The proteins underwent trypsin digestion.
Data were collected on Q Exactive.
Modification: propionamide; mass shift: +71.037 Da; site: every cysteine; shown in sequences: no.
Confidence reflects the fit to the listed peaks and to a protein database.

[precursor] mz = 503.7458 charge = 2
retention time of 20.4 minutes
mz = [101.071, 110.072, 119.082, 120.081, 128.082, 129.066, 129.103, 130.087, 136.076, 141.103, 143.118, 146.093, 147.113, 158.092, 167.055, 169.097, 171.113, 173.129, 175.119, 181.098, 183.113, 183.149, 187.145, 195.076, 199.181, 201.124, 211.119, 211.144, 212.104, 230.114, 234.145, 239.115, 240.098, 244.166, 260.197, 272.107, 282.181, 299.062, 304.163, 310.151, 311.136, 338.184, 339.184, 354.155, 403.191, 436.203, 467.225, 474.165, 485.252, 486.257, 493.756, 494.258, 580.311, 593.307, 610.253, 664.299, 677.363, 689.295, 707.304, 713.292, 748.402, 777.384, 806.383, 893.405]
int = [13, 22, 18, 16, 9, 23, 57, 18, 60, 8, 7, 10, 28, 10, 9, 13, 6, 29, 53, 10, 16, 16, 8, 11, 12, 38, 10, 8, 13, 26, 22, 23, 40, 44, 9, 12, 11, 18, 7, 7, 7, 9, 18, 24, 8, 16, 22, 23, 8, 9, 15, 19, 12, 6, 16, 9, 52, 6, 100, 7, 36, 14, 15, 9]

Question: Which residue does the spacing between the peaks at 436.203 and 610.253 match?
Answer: Subtraction gives 174.050, which matches the residue mass of cysteine (C) with propionamide (174.046).

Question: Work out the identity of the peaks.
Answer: 147.113 is y(1) +K; 234.145 is y(2) +S; 436.203 is y(4) +SD; 610.253 is y(5) +C; 707.304 is y(6) +P; 354.155 is y(6)++; 893.405 is y(8) +SV; 201.124 is b(2) +LS; 129.103 is y(1)-H2O; 130.087 is y(1)-NH3; 689.295 is y(6)-H2O; 183.113 is b(2)-H2O; 282.181 is b(3)-H2O; 173.129 is a(2); 474.165 is int. PCSD

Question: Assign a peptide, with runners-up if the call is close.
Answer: LSVPCSDSK
Posterior probability: 90%

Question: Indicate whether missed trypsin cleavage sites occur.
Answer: No, none.

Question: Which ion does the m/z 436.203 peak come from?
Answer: The signal at m/z 436.203 corresponds to y(4), namely the last 4 residues (SDSK), charge 1+.